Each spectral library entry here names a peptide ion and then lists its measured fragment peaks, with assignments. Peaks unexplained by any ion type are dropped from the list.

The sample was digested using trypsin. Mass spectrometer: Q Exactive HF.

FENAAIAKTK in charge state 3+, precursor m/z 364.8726
631.418  6 y6
560.373  7 y5
447.292  12 y4
277.118  6 b2
249.124  10 a2
248.159  12 y2
230.150  7 y2-H2O
147.113  12 y1
130.086  14 y1-NH3
129.102  100 y1-H2O
120.081  92 imm F
Confidence: very high, 99%

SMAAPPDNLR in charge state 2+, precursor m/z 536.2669
853.454  27 y8
711.378  100 y6
694.357  20 y6-NH3
614.329  36 y5
402.247  25 y3
290.118  37 b3
240.133  12 internal AAP
219.079  83 b2
191.085  59 a2
175.120  57 y1
158.093  17 y1-NH3
Confidence: very high, 99%